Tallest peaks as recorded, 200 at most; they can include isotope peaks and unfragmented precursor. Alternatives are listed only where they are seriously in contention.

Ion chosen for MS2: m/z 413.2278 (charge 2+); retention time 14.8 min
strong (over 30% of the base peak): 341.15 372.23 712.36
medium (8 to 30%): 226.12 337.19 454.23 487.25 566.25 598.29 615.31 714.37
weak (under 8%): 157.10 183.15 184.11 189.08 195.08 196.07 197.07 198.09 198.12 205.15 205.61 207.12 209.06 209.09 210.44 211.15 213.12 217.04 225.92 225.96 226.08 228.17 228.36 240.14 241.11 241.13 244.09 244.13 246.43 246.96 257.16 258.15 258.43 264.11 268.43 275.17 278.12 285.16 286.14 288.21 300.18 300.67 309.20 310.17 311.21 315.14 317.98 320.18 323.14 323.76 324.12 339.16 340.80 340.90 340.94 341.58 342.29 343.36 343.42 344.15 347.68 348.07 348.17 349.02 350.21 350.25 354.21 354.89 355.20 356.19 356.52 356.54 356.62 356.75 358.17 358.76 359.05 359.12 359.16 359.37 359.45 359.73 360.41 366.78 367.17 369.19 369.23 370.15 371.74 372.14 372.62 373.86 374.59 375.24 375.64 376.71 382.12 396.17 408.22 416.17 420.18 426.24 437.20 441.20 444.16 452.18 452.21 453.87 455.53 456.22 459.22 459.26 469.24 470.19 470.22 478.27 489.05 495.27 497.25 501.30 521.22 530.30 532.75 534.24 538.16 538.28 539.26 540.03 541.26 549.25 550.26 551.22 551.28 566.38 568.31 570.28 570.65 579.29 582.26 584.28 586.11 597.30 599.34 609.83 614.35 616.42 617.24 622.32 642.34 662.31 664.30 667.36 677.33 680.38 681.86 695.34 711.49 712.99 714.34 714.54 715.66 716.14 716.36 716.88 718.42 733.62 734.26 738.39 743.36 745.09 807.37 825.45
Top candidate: LPQDPQK 0.99
Monoisotopic mass: 824.4392 Da; Precursor mass error: +2.2 ppm; Share of listed intensity explained: 65%; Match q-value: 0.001; From protein: Maleylacetoacetate isomerase (Gstz1, P57113); Protein positions: 89-95; Neutral mass: 824.441 Da; Cleavage: one end was not made by the enzyme
Assignments: 275.17 is y2, 372.23 is y3, 487.25 is y4, 244.13 is y4^2+, 615.31 is y5, 712.36 is y6, 211.15 is b2, 454.23 is b4, 551.28 is b5, 257.16 is y2-H2O, 258.15 is y2-NH3, 354.21 is y3-H2O, 355.20 is y3-NH3, 469.24 is y4-H2O, 470.22 is y4-NH3, 597.30 is y5-H2O, 598.29 is y5-NH3, 695.34 is y6-NH3, 347.68 is y6-H2O^2+, 348.17 is y6-NH3^2+, 437.20 is b4-NH3, 662.31 is b6-NH3, 183.15 is a2, 311.21 is a3, 825.45 is parent, 198.12 is internal-PQ-CO, 226.12 is internal-PQ, 244.09 is internal-QD, 341.15 is internal-PQD

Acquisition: The sample originates from Rattus norvegicus. Sample conditions: strain: Sprague-Dawley; material: liver tissue. Digestion enzyme: trypsin. The spectra were recorded on impact II.